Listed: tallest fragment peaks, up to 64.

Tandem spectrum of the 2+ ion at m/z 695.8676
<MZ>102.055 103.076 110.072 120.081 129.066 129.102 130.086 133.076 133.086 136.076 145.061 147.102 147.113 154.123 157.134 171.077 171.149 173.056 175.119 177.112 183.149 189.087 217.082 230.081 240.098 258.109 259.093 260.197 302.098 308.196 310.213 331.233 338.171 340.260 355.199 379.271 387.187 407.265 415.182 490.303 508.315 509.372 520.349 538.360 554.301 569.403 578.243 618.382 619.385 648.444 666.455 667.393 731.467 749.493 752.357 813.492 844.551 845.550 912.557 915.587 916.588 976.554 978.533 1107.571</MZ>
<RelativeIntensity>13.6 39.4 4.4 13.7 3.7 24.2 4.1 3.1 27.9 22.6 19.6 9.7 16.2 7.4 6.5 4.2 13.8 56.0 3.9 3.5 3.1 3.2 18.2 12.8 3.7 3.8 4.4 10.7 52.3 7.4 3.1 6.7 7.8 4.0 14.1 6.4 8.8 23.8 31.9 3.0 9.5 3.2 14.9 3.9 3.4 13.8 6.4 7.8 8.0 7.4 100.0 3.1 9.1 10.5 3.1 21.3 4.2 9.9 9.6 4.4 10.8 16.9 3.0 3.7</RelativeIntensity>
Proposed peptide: (+43.01)-EELYM(+15.99)PPLVIK (90%)
Mods: carbamylation on the N-terminus and oxidation on M5
Monoisotopic mass: 1389.7214 Da
Matched intensity: 60%
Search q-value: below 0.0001
Source protein: Myoferlin (Myof, Q69ZN7)
Residues: 1353-1363
Peak annotations: 666.46 [y6], 173.06 [b1], 302.10 [b2], 415.18 [b3], 129.10 [y1-H2O], 407.27 [int(PPLV)], 136.08 [imm(Y)], 813.49 [y7], 145.06 [a1], 976.55 [y8], 147.11 [y1], 520.35 [int(PPLVI)], 569.40 [y5], 102.06 [imm(E)], 260.20 [y2], 749.49 [y7-CH4SO], 912.56 [y8-CH4SO], 387.19 [a3], 308.20 [int(PPL)], 578.24 [b4], 130.09 [y1-NH3], 310.21 [int(PLV)]

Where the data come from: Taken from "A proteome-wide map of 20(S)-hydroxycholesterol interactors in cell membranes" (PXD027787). The sample was obtained from Mus musculus. Conditions of this sample: strain: NIH3T3; material: cell lysate; extract: biotinylated 20(S)-hydroxycholesterol probe pulldown. Enzyme: trypsin. Fragmentation: HCD.